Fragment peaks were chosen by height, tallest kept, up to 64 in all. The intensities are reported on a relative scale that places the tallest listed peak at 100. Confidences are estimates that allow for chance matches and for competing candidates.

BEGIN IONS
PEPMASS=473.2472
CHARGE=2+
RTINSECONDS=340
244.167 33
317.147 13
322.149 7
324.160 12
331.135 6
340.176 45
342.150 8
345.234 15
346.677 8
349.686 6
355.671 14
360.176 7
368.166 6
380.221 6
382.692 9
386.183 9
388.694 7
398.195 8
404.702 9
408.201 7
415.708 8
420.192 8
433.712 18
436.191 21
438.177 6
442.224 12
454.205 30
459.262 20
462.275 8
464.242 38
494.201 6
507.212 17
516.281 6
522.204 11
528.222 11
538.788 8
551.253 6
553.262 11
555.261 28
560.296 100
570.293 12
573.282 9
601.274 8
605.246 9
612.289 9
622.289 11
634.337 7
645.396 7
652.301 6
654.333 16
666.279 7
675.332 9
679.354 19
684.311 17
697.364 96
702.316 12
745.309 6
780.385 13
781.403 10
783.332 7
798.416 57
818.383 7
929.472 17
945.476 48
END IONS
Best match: FTHTNTPK
How sure: very high
Also possible: nothing close
Mods: none; Theoretical neutral mass: 944.4716 Da; Precursor mass error: +8.7 ppm; Explained intensity: 57%; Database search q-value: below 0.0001; Observed mass: 944.480 Da; Residues whose order the peaks leave open: P7-K8
Peak identities: 560.296 [y5] | 697.364 [y6] | 798.416 [y7] | 945.476 [p] | 340.176 [y6-18^2] | 464.242 [p-18^2] | 244.167 [y2] | 454.205 [internal-THTN] | 459.262 [y4] | 679.354 [y6-18] | 684.311 [b6-18] | 317.147 [internal-TNT] | 780.385 [y7-18] | 702.316 [b6] | 442.224 [y4-17] | 386.183 [b3] | 573.282 [a5] | 601.274 [b5] | 368.166 [b3-18]

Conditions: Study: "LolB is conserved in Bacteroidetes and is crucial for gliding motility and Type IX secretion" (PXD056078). Organism: Flavobacterium johnsoniae. The peptides result from digestion with trypsin. The experiment used timsTOF Pro as its mass spectrometer.